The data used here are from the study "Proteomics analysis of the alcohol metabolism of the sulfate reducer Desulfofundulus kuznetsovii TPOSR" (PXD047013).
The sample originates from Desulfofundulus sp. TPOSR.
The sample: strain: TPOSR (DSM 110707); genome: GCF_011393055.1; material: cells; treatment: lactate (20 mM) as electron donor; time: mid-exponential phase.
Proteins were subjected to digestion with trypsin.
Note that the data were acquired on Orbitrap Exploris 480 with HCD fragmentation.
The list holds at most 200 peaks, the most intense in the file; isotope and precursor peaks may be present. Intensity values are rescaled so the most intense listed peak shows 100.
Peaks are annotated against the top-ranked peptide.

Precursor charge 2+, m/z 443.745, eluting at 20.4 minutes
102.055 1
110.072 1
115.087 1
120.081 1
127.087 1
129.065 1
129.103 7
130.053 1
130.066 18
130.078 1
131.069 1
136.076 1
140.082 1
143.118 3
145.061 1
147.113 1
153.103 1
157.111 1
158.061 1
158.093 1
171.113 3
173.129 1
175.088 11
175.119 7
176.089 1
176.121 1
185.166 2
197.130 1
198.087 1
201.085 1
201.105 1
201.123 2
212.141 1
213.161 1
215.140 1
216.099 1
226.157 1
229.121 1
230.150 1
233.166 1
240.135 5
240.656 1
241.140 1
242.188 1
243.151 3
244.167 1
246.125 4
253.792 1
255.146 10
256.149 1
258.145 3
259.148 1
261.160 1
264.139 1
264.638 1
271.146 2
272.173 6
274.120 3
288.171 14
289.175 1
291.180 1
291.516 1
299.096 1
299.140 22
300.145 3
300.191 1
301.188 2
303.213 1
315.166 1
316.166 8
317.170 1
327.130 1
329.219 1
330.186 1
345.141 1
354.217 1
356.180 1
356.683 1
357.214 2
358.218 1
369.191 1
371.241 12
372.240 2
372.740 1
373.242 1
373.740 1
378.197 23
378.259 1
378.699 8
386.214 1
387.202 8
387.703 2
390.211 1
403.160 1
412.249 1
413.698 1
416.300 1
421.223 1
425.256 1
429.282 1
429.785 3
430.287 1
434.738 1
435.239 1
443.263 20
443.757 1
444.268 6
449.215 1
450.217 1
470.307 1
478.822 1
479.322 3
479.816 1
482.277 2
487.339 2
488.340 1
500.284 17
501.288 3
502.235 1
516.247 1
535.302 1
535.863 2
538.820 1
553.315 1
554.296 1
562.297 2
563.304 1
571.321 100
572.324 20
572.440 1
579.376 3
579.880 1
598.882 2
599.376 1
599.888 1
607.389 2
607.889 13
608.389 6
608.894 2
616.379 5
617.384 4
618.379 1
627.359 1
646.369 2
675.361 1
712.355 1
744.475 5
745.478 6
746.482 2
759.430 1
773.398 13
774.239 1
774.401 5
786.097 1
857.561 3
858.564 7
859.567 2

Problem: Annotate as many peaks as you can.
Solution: {"175.119": "y1 +R", "272.173": "y2 +P", "371.241": "y3 +V", "500.284": "y4 +E", "571.321": "y5 +A", "773.398": "y6 +W(ox)", "316.166": "b2 +LW(ox)", "387.202": "b3 +A", "516.247": "b4 +E", "158.093": "y1-NH3", "255.146": "y2-NH3", "354.217": "y3-NH3", "482.277": "y4-H2O", "553.315": "y5-H2O", "554.296": "y5-NH3", "378.197": "y6-H2O++", "369.191": "b3-H2O", "288.171": "a2", "434.738": "precursor-H2O++", "197.130": "int VP", "201.123": "int EV-CO", "229.121": "int EV", "246.125": "int W(ox)A-CO", "274.120": "int W(ox)A", "403.160": "int W(ox)AE", "102.055": "imm(E)", "176.121": "y1 isotope", "256.149": "y2-NH3 isotope", "289.175": "a2 isotope", "317.170": "b2 isotope", "372.240": "y3 isotope", "378.699": "y6-H2O++ isotope", "435.239": "precursor-H2O++ isotope", "501.288": "y4 isotope", "572.324": "y5 isotope", "774.401": "y6 isotope"}

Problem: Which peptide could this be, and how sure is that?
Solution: LW(ox)AEVPR [fairly high, 90%]

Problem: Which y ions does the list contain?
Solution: y1, y2, y3, y4, y5 and y6.

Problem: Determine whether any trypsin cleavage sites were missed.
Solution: Zero missed sites.

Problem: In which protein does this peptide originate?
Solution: 4Fe-4S dicluster domain-containing protein (GFC01_09865, A0A6N7IRM0, Desulfofundulus thermobenzoicus), residues 323 to 329 (shared; other genes: 1).